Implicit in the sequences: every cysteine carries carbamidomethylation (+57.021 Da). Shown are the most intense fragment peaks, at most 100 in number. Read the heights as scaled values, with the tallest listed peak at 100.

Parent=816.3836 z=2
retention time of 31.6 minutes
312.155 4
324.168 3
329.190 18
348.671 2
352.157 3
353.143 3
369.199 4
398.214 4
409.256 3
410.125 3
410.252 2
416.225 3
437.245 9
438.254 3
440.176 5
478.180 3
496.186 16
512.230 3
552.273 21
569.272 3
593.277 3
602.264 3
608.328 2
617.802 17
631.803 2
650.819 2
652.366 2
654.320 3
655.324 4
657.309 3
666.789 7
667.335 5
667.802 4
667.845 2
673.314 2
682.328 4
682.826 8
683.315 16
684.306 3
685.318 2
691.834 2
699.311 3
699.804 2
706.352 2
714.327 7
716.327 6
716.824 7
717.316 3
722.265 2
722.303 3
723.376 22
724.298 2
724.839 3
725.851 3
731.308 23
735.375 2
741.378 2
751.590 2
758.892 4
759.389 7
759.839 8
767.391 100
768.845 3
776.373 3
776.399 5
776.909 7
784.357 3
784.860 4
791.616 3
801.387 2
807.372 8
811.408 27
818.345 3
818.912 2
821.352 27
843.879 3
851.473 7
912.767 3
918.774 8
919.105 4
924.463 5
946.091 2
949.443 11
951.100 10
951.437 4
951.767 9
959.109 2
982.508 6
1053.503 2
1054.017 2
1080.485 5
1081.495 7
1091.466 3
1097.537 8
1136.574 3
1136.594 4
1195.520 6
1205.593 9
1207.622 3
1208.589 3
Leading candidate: LSVHDMKPLDS(ph)PGR (prob. 0.99)
Modified residues: phosphorylation on S11
Formula: C66H111N20O24PS
Mass error: -0.7 ppm
Intensity explained: 59%
Cleavages seen: 10 of 13
Source protein: Thyroid receptor-interacting protein 11 (TRIP11, Q15643)
Precursor neutral mass: 1630.753 Da
Order not fixed by the main ion series: L9-D10, P12-R14
Assigned peaks:
- 329.190: y3
- 352.157: internal VHD
- 398.214: y4-98
- 409.256: a4
- 437.245: b4
- 478.180: y4-18
- 496.186: y4
- 512.230: internal HDMK
- 552.273: b5
- 617.802: y11-98(2+)
- 655.324: a6
- 666.789: y11(2+)
- 667.335: y12-98(2+)
- 683.315: b6
- 716.327: y12(2+)
- 716.824: y12(2+) 13C
- 723.376: y7-98
- 724.298: y6
- 759.839: y13(2+)
- 767.391: precursor-98(2+)
- 807.372: precursor-18(2+)
- 811.408: b7
- 821.352: y7
- 851.473: y8-98
- 949.443: y8
- 982.508: y9-98
- 1080.485: y9
- 1097.537: y10-98
- 1136.574: b10
- 1195.520: y10
- 1205.593: b11-98

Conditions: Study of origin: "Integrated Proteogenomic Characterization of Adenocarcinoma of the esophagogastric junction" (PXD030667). Sample: Homo sapiens. The proteins had been digested by trypsin. The data come from autoflex.